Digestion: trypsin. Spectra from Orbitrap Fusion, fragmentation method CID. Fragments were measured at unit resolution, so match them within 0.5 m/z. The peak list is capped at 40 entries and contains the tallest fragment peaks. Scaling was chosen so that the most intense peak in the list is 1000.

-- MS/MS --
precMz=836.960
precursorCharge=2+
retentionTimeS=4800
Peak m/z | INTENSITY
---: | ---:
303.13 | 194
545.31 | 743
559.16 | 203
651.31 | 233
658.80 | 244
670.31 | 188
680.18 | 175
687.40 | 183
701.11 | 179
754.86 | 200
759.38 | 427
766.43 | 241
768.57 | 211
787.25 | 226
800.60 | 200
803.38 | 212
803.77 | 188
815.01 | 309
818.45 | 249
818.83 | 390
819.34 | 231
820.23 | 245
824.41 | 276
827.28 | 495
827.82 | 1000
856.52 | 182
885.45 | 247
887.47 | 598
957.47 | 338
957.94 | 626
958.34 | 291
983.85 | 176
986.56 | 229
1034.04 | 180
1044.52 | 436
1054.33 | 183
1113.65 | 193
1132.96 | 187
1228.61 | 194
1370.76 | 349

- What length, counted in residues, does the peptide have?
  15 residues.

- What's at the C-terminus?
  R = arginine.

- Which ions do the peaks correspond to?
  303.13 y(2); 545.31 y(4); 670.31 b(7)-NH3; 687.40 b(7); 759.38 y(6); 827.82 parent-H2O 2+; 887.47 y(7); 986.56 y(8); 1370.76 b(13)

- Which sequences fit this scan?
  {"VLTTSNAVQTIELQR": 0.99}

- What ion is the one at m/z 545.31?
  m/z 545.31 is labelled y(4), which refers to the last 4 residues (ELQR), charge 1+.

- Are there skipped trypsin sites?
  No, none.